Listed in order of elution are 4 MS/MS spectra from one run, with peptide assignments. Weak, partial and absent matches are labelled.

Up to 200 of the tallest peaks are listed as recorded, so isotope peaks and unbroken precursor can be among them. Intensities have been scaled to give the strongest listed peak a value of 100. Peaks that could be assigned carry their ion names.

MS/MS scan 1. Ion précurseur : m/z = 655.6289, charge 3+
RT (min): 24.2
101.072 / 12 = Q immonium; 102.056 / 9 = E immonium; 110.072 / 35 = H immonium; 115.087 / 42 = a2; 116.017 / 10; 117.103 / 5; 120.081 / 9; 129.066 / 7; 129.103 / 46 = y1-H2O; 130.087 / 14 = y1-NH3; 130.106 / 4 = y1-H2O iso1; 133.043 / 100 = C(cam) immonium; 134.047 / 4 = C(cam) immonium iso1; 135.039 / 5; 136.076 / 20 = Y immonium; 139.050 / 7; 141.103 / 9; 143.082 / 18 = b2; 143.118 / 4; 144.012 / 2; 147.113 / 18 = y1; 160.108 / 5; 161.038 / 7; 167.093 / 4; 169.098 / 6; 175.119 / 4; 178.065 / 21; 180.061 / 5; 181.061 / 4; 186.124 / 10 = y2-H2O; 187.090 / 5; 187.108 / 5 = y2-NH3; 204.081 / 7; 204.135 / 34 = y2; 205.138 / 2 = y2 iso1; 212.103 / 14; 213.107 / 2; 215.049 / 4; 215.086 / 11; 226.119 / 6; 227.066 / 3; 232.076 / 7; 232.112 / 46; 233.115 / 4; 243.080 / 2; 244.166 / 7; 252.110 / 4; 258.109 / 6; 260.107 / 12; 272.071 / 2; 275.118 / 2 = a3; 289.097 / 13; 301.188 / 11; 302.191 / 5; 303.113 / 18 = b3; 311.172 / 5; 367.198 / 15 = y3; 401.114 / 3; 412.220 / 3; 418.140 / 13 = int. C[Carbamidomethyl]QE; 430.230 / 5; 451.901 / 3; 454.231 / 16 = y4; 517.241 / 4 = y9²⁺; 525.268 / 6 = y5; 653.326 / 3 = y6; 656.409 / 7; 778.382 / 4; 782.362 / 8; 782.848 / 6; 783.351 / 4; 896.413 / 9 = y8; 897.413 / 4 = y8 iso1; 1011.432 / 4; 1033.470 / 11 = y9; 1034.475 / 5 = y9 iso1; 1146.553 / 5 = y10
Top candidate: AAC[Carbamidomethyl]VC[Carbamidomethyl]QELHN[Deamidated]QQASYGK
Match confidence: tentative
Competing matches: AAC[Carbamidomethyl]VC[Carbamidomethyl]QELHNQ[Deamidated]QASYGK - tentative
Too few site-determining ions to place the modification firmly.
Observed mass: 1963.865 Da

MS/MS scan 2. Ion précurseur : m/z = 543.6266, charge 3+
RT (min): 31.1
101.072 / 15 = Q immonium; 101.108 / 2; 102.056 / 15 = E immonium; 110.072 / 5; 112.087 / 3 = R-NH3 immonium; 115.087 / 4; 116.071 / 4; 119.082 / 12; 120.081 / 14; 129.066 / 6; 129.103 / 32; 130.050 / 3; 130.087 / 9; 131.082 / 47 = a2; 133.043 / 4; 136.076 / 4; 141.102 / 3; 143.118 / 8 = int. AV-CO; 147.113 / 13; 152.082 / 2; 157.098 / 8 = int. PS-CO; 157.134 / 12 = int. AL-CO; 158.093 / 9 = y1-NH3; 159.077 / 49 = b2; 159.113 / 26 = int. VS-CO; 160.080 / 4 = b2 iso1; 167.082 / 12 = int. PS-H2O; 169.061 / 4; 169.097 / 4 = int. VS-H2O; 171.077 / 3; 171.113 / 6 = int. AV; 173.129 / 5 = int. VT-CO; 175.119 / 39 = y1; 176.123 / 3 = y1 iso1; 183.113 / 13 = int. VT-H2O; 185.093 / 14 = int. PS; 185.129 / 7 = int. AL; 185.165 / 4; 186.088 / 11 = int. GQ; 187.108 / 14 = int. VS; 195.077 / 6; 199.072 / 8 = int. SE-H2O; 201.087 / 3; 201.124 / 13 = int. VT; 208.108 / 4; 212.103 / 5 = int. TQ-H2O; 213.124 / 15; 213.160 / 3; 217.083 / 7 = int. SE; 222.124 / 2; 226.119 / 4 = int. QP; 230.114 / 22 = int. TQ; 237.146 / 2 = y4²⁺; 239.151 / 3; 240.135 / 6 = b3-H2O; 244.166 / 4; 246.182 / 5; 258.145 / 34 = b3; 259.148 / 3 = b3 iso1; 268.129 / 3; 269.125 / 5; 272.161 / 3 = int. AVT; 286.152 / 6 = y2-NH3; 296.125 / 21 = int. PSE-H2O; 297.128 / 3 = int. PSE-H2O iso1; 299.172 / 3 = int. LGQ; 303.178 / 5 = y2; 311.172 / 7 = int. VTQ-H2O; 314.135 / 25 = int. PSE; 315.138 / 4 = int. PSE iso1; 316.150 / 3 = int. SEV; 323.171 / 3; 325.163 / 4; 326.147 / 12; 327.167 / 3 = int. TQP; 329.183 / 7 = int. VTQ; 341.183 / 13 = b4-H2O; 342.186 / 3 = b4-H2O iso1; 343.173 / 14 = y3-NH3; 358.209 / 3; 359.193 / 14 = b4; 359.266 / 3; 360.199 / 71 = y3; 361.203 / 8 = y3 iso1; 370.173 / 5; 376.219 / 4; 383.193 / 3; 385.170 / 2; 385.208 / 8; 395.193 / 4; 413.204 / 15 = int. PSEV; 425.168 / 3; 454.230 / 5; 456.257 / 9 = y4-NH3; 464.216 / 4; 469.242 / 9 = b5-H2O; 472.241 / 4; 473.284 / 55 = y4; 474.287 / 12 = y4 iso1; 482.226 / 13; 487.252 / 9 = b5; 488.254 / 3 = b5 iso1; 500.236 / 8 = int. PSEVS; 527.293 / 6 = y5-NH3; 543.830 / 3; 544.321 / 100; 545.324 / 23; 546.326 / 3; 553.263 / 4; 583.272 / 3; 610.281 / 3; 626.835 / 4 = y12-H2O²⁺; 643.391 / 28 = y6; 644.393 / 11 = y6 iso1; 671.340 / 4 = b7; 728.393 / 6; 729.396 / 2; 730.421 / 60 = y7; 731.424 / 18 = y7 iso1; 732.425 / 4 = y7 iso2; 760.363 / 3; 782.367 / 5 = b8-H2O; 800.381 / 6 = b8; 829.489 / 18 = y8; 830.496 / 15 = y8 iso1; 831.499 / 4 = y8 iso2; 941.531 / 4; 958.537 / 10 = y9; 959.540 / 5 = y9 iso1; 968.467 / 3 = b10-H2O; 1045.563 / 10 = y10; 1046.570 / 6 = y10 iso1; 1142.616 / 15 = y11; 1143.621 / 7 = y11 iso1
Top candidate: SAVTQPSEVSVALGQR
Match confidence: firm
Competing matches: none found
Observed mass: 1627.858 Da | Cleavage: one end was not made by the enzyme | Residues whose order the peaks leave open: S1-A2, V11-A12

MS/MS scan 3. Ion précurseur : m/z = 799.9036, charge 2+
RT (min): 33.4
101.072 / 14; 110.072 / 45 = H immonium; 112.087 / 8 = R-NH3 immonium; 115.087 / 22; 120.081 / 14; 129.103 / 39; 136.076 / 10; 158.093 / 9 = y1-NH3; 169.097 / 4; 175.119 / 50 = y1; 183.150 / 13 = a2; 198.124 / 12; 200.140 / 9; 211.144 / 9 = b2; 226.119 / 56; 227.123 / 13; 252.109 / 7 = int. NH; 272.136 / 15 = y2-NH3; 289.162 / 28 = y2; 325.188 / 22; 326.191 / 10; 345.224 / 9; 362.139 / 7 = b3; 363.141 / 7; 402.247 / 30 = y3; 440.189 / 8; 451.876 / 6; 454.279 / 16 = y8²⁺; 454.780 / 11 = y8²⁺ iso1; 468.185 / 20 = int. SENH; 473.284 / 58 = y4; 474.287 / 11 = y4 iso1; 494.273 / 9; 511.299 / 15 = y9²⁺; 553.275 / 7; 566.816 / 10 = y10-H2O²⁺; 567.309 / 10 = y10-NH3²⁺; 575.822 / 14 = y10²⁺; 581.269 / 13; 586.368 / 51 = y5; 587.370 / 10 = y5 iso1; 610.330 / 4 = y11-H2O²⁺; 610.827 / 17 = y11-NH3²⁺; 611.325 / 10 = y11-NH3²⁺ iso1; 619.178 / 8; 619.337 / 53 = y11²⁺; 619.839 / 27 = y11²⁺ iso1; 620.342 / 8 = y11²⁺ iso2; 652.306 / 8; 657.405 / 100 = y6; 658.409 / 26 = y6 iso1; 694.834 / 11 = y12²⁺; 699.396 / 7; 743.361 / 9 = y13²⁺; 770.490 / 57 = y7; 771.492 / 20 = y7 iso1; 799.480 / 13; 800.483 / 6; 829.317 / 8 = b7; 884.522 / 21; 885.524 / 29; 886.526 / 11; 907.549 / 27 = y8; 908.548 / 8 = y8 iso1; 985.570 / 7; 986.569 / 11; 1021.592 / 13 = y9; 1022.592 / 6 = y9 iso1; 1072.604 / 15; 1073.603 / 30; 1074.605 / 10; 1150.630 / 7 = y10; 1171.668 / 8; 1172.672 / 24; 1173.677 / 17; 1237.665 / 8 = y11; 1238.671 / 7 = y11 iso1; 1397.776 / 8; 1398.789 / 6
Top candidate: LPC[Trioxidation]SENHLALALNR
Match confidence: good
Competing matches: none found
Observed mass: 1597.793 Da | Residues whose order the peaks leave open: none

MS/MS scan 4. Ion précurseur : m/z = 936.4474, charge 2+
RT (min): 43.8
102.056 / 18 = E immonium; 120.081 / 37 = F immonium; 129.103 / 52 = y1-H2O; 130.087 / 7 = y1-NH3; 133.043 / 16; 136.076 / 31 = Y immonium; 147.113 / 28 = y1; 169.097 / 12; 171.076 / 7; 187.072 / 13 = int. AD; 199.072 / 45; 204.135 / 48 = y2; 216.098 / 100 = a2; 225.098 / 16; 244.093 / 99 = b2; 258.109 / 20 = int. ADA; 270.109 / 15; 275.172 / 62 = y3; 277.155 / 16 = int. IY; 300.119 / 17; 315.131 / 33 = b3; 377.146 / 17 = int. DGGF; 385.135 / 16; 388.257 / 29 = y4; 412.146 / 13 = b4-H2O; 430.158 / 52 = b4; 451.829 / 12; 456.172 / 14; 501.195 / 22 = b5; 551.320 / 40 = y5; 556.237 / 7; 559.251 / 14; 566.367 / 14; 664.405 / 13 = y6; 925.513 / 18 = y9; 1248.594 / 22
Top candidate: [Carbamidomethyl]-GEADAMSLDGGFIYIAGK
Match confidence: fair
Competing matches: GE[Carbamidomethyl]ADAMSLDGGFIYIAGK - speculative
Too few site-determining ions to place the modification firmly.
Observed mass: 1870.880 Da

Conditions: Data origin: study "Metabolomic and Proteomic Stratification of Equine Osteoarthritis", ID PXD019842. Sampled organism(s): Equus caballus. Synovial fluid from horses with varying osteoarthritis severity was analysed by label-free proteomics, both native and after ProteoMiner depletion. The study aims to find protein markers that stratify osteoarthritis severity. The sample was digested using trypsin. Analysis was carried out on Q Exactive.